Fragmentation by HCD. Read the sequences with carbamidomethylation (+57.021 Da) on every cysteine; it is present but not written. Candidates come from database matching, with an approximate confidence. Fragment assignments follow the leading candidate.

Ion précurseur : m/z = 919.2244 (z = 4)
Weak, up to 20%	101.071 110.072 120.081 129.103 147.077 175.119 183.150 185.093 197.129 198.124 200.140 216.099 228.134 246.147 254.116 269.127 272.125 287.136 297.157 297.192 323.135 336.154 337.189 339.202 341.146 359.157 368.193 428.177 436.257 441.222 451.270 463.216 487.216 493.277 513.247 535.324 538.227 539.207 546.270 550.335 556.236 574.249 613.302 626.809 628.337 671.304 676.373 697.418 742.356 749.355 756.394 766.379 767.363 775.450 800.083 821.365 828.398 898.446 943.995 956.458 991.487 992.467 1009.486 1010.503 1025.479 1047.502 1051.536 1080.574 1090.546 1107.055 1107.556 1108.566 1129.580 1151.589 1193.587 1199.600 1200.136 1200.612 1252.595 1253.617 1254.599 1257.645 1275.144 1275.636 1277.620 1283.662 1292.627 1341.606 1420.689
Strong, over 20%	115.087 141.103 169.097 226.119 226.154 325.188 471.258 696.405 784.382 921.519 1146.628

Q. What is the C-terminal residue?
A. That is glutamine (Q).

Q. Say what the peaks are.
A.
147.077: y1
246.147: y2
471.258: y4
696.405: y6
921.519: y8
1146.628: y10
943.995: y16 2+
1051.536: y18 2+
800.083: y21 3+
1283.662: y23 2+
185.093: b2
272.125: b3
359.157: b4
574.249: b6
671.304: b7
784.382: b8
1009.486: b10
1108.566: b11
1200.612: b23 2+
228.134: y2-H2O
1257.645: y11-NH3
1107.055: y19-NH3 2+
1275.144: y23-NH3 2+
254.116: b3-H2O
341.146: b4-H2O
428.177: b5-H2O
556.236: b6-H2O
766.379: b8-H2O
767.363: b8-NH3
991.487: b10-H2O
992.467: b10-NH3
1090.546: b11-H2O
756.394: a8
1080.574: a11
269.127: int. AQS-H2O
287.136: int. AQS
297.157: int. PAQ
325.188: int. PQV
337.189: int. PAPA
339.202: int. QPL
368.193: int. APAQ
436.257: int. QPLP
451.270: int. PQPK
487.216: int. PSSSQ
493.277: int. PQVPA
535.324: int. PLPQV
550.335: int. PKPQV
101.071: immonium Q
110.072: immonium H
120.081: immonium F
1107.556: y19-NH3 2+ isotope
1275.636: y23-NH3 2+ isotope

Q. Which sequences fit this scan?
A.
#1 SPSSSQPLPQVPAPAQSQTQFHVQPQPQPKPQVQ | 0.98

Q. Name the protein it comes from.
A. Zyxin (ZYX, Q15942), residues 202 to 235.

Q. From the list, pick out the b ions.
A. b2, b3, b4, b6, b7, b8, b10, b11 and b23.

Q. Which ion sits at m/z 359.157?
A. For m/z 359.157, the assignment is b4: the first 4 residues (SPSS), charge 1+.

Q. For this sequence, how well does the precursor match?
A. The calculated m/z equals 919.2235; accordingly, the error equals +1.0 ppm.